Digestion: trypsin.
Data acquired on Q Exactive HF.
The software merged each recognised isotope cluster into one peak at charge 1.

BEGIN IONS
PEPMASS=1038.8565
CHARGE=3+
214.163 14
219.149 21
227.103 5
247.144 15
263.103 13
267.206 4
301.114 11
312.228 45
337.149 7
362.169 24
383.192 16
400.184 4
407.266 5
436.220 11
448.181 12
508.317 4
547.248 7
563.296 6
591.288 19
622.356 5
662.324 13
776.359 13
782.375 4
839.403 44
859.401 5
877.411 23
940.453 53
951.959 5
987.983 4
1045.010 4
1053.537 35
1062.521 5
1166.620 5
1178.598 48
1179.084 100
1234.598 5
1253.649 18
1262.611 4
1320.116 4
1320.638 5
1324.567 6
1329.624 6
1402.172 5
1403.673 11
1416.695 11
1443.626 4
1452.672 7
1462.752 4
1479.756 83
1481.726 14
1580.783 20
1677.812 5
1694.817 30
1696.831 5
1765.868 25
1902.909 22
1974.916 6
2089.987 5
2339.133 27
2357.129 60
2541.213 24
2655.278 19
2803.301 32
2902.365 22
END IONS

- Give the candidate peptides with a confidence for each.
  VIVFDGQPGIDAHANTPESLLTGC(+57.02)NTFLK
Confidence: near certain

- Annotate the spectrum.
  219.15,VF-28 internal
227.10,PE internal
247.14,VF internal
263.10,FD internal
301.11,DGQ internal
312.23,b3
362.17,VFD internal
383.19,PGID internal
407.27,y3
448.18,FDGQ internal
508.32,y4
591.29,PGIDAH internal
622.36,y5
782.38,y6
839.40,y7
940.45,y8
951.96,y17^2+
1045.01,y19^2+
1053.54,y9
1166.62,y10
1178.60,y22^2+
1253.65,y11
1262.61,y24-17^2+
1320.12,y25-17^2+
1402.17,y26^2+
1403.67,b14-17
1462.75,y13-17
1479.76,y13
1580.78,y14
1677.81,y15-17
1694.82,y15
1765.87,y16
1902.91,y17
2339.13,y22-17
2541.21,y24
2803.30,y26
2902.37,y27

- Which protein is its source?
  Translation initiation factor RLI1 (BJF96_g2267, A0A2J8FH01), residues 535 to 563.